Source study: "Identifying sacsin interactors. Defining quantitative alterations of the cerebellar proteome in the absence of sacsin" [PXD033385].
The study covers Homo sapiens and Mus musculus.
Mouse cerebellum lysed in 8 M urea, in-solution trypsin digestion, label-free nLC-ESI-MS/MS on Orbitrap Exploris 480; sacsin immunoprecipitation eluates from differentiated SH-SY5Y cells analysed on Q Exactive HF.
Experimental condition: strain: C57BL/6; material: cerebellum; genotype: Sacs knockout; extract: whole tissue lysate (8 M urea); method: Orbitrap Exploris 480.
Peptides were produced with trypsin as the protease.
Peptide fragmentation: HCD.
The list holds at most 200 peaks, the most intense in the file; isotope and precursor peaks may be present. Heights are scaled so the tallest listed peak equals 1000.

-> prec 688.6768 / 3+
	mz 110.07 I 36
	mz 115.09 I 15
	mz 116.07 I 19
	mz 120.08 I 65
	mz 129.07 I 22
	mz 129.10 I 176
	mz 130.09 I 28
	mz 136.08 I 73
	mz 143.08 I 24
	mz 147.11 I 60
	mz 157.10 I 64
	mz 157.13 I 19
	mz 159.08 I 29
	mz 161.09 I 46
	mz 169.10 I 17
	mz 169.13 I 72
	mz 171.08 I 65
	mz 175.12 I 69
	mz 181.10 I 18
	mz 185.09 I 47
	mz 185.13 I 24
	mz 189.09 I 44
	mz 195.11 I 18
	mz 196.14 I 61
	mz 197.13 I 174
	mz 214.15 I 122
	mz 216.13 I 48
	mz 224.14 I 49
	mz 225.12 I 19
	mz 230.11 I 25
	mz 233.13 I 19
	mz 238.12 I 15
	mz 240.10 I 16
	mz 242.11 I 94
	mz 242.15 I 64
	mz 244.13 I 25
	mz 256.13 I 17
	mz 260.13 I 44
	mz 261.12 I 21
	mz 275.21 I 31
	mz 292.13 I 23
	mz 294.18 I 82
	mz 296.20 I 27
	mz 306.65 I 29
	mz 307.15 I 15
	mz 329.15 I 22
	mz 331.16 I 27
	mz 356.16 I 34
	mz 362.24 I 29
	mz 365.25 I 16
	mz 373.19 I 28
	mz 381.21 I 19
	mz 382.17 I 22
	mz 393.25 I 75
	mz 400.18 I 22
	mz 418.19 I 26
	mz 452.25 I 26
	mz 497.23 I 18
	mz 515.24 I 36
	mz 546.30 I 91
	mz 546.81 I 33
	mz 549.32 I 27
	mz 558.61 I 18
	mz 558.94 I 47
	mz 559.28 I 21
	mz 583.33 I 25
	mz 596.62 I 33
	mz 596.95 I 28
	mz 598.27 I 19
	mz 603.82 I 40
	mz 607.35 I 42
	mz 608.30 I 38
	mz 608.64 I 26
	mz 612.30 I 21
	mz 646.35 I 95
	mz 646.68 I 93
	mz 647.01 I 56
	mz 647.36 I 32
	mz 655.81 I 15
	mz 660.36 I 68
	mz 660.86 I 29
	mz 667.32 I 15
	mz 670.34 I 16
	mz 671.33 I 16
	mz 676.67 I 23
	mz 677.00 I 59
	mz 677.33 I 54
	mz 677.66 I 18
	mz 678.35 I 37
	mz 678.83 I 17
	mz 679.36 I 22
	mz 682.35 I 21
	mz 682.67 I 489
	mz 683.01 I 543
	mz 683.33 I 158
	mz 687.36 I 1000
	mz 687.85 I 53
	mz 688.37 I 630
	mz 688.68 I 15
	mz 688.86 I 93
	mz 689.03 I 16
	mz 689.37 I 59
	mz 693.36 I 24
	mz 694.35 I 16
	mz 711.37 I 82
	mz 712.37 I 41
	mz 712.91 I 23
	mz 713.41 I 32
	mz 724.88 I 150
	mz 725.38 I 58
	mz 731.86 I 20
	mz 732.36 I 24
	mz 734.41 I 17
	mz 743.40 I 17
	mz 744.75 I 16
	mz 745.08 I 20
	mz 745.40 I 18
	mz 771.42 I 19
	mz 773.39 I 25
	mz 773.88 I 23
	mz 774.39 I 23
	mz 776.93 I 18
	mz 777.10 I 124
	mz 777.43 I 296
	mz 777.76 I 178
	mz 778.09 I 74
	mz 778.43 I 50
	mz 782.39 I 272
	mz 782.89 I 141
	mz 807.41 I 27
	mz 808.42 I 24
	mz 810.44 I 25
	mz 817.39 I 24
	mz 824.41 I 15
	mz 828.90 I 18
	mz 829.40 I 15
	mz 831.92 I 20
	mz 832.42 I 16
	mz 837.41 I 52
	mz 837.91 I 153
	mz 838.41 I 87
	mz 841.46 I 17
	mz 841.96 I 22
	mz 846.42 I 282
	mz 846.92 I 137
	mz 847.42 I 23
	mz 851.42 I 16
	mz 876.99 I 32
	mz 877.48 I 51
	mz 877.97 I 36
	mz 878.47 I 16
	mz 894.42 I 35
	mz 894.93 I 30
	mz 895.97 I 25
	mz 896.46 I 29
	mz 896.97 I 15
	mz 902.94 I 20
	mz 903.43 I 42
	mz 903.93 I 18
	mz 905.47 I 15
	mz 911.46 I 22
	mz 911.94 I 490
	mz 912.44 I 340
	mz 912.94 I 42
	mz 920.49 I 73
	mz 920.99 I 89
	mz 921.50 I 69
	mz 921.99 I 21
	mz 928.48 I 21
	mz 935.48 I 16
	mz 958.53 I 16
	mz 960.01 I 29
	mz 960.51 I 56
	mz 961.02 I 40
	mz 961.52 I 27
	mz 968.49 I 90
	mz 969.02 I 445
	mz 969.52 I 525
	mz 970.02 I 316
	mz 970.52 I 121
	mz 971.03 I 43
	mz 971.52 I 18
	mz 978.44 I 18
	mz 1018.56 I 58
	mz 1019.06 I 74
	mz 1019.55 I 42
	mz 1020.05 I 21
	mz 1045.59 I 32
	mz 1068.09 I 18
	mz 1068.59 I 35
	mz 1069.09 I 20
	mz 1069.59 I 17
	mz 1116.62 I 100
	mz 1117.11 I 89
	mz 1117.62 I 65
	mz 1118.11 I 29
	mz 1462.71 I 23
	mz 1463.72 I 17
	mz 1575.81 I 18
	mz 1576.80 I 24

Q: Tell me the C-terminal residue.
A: R (arginine).

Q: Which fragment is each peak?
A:
* 120.08 = imm. F
* 175.12 = y1+
* 214.15 = a2+
* 224.14 = b2-H2O+
* 225.12 = b2-NH3+
* 242.15 = b2+
* 356.16 = b3-NH3+
* 373.19 = b3+
* 515.24 = internal-KEEQ
* 546.30 = y8++
* 546.81 = y8++ isotope
* 549.32 = y4+
* 598.27 = b5-H2O+
* 603.82 = y9++
* 608.30 = y14+++
* 608.64 = y14+++ isotope
* 660.36 = y10++
* 660.86 = y10++ isotope
* 678.35 = y5+
* 679.36 = y5+ isotope
* 682.67 = p-H2O+++
* 683.01 = p-H2O+++ isotope
* 683.33 = p-H2O+++ 2nd isotope
* 688.68 = p+++
* 724.88 = y11++
* 725.38 = y11++ isotope
* 773.39 = y12-H2O++
* 773.88 = y12-NH3++
* 782.39 = y12++
* 782.89 = y12++ isotope
* 807.41 = y6+
* 837.41 = y13-H2O++
* 837.91 = y13-NH3++
* 838.41 = y13-NH3++ isotope
* 846.42 = y13++
* 846.92 = y13++ isotope
* 847.42 = y13++ 2nd isotope
* 902.94 = y14-H2O++
* 903.43 = y14-NH3++
* 903.93 = y14-NH3++ isotope
* 911.94 = y14++
* 912.44 = y14++ isotope
* 912.94 = y14++ 2nd isotope
* 968.49 = y15++

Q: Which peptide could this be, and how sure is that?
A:
  QLMQDELDRKEEQVFR (99%)